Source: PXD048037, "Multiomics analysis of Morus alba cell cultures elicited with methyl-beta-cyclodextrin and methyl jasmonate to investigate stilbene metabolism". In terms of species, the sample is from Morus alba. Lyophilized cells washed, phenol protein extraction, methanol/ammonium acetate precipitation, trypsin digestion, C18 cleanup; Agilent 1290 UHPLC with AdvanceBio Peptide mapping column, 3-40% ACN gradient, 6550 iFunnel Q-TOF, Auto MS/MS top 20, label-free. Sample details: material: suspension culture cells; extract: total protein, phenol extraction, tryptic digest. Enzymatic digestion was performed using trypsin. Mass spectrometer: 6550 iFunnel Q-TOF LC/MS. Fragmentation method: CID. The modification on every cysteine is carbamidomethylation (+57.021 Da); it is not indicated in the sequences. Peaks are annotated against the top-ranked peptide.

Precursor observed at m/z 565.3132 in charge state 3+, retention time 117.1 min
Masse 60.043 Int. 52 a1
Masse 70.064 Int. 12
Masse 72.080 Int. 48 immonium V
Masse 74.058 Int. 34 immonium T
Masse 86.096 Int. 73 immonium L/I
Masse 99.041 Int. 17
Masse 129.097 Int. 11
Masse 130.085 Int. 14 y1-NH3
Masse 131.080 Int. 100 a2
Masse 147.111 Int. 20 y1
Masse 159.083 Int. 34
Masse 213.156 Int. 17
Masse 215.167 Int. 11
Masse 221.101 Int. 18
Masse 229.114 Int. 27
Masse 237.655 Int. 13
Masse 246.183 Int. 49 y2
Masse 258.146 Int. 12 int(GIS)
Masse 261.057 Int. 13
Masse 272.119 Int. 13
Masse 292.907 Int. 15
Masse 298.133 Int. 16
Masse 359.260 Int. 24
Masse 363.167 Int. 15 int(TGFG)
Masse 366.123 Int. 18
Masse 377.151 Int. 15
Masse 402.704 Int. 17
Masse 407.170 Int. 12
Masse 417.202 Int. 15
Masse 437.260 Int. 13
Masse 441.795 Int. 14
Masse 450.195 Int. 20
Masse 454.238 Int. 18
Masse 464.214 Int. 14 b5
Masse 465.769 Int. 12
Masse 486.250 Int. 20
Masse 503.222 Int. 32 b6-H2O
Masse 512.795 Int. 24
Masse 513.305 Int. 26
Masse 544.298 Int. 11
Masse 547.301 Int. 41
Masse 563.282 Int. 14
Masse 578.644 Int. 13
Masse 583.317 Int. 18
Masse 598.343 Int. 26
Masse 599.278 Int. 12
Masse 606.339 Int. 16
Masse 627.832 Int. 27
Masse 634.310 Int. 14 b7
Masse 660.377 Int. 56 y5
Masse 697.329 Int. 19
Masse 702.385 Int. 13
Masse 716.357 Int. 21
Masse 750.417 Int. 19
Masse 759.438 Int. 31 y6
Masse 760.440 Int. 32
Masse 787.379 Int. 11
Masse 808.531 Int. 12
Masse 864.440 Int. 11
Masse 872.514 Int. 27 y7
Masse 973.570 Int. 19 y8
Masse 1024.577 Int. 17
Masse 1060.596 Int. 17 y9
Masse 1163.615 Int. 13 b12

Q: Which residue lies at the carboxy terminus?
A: Lysine, K.

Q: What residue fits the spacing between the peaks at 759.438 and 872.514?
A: The spacing comes out at 113.076. That corresponds to leucine or isoleucine (L/I), residue mass 113.084.

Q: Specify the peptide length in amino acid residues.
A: Residue count: 16.

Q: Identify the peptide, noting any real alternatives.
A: SATGFGISTLVEWVVK, very strong, 99%